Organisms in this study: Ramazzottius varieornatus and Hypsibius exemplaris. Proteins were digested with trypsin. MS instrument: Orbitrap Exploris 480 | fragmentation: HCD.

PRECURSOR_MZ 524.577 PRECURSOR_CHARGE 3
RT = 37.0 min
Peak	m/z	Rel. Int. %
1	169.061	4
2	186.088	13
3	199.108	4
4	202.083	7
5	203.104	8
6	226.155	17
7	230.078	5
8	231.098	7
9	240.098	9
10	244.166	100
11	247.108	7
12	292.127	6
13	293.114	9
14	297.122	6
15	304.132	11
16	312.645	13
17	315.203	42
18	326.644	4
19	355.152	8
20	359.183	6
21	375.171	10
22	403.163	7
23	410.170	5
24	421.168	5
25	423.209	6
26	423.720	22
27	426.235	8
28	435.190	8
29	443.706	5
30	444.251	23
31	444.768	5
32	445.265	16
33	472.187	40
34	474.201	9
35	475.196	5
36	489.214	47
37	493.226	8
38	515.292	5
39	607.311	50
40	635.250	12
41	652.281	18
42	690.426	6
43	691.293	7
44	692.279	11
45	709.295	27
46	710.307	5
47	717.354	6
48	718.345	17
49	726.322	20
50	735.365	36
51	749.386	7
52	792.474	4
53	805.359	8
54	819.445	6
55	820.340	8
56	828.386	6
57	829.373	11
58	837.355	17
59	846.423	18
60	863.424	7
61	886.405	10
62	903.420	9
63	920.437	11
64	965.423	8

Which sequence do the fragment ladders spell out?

Since the precursor at m/z 524.577 has charge 3+, its neutral mass is 1570.709 Da.

y-ion ladder, read starting at the C-terminus, from H2O plus a proton (19.018):
y2 244.166: +225.148 = a gap that fits K + P (order open)
y3 315.203: +71.037 = A
y4 444.251: +129.048 = E
y5 607.311: +163.060 = Y
y6 735.365: +128.054 = Q
y7 863.424: +128.059 = Q
y8 920.437: +57.013 = G
Gap between the last y ion and the whole peptide (MH+): 651.28 = unidentified residues

We read the b series from the N-terminus, starting from a proton (1.007):
b ion 375.171: +374.164 = unidentified residues
b ion 489.214: +114.043 = N
b ion 652.281: +163.067 = Y
b ion 709.295: +57.014 = G
b ion 837.355: +128.060 = Q
b ion 965.423: +128.068 = Q

These steps get as far as {374.164}NYGQQYEA{225.148}, leaving the gaps open.

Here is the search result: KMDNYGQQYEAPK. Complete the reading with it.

374.164 Da is KMD, whose residues add up to 374.162.
225.148 Da is PK, whose residues add up to 225.148.
Peptide mass: 1570.709 Da (calculated).

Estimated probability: 99%
Explained peaks: [(186.088, "GQ internal"), (202.083, "DN-28 internal"), (226.155, "y2-18"), (230.078, "DN internal"), (244.166, "y2"), (293.114, "YE internal"), (315.203, "y3"), (326.644, "b5^2"), (355.152, "b6^2"), (359.183, "y6-18^2"), (375.171, "b3"), (410.170, "b7-18^2"), (423.209, "y7-18^2"), (426.235, "y4-18"), (444.251, "y4"), (472.187, "b4-17"), (474.201, "b8-18^2"), (489.214, "b4"), (607.311, "y5"), (635.250, "b5-17"), (652.281, "b5"), (691.293, "b6-18"), (692.279, "b6-17"), (709.295, "b6"), (717.354, "y6-18"), (718.345, "y6-17"), (735.365, "y6"), (820.340, "b7-17"), (837.355, "b7"), (863.424, "y7"), (903.420, "y8-17"), (920.437, "y8"), (965.423, "b8")]